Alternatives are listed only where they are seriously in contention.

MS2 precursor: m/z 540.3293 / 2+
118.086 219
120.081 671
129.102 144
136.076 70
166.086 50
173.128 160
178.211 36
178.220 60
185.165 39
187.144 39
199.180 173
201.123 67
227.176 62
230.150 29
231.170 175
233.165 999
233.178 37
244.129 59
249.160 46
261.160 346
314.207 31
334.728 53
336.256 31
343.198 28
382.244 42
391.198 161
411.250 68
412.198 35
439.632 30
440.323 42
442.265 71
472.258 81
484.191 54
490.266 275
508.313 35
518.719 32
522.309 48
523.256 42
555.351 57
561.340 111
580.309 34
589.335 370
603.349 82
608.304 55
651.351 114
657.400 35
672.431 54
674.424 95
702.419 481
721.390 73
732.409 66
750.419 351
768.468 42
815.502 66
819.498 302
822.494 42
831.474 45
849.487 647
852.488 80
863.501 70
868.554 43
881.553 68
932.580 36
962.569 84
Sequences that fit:
  FLFDKVVIV [high]
Elemental formula: C55H86N10O12
Mass error: +1.3 ppm
Backbone bonds with an ion: 8 of 8
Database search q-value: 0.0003
Taxon: Homo sapiens
Precursor neutral mass: 1078.644 Da
Peak assignments: y1 = 118.086; y2 = 231.170; y6 = 672.431; y7 = 819.498; y8 = 932.580; b2 = 261.160; b4 = 523.256; b5 = 651.351; b6 = 750.419; b7 = 849.487; b8 = 962.569; b6-H2O = 732.409; b7-H2O = 831.474; a2 = 233.165; internal DK = 244.129; internal DKV = 343.198; internal FDK = 391.198; internal KVVI = 440.323; internal DKVV = 442.265; internal FDKV = 490.266; immonium F = 120.081

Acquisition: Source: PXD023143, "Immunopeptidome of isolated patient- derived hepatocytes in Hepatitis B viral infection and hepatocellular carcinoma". The sample was prepared from Homo sapiens. Experimental condition: extract: HLA-I bound peptides (immunoprecipitation). There was no protease digestion in this experiment. The instrument in this experiment was Orbitrap Fusion Lumos; ions were fragmented by HCD.